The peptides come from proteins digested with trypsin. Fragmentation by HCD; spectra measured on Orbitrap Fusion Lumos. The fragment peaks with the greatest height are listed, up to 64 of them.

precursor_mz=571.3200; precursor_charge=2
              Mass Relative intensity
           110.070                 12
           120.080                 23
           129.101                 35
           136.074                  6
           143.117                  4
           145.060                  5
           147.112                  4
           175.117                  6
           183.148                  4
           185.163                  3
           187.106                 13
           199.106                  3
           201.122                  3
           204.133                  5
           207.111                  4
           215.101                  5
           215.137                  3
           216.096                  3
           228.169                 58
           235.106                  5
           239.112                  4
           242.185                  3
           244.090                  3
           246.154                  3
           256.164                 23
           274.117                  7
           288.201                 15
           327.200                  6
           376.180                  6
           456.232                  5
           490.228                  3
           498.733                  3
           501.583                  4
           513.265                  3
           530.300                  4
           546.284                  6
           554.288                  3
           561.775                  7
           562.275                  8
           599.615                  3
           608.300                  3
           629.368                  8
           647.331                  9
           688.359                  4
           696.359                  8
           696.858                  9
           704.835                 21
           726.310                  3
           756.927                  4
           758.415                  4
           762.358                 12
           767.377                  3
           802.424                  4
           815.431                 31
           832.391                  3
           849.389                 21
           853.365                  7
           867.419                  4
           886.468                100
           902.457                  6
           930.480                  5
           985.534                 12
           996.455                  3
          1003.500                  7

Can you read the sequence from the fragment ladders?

Precursor m/z 571.3200, charge 2+, neutral mass 1140.625 Da.

In the y series, reading runs from the C-terminus and begins at water plus a proton (19.018):
y1 175.117: +156.099 = R
y 530.300: +355.183 = unidentified residues
y 629.368: +99.068 = V
y 758.415: +129.047 = E
y 815.431: +57.016 = G
y 886.468: +71.037 = A
y 985.534: +99.066 = V
Intact peptide (MH+) less the final y ion: 156.10 = V with the terminal +57.02

The b series is read from the N-terminus and starts from a proton (1.007):
b2 256.164: +255.157 = a gap, perhaps R + V
b3 327.200: +71.036 = A
b 513.265: +186.065 = a gap, perhaps W, or A + D, or E + G

The steps fix [Carbamidomethyl]-VVAGEV<gap 355.183>R, where a mass stands for residues that they leave open.

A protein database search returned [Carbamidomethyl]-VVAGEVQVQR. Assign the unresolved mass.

Gap 355.183 -> QVQ (355.186)
Calculated mass 1140.625 Da; observed 1140.625 Da.

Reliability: highly likely
Fragment ions: a1 129.101, y1 175.117, a2 228.169, b2 256.164, b3 327.200, b5 513.265, y4 530.300, y5 629.368, y6 758.415, y7 815.431, y8 886.468, y9 985.534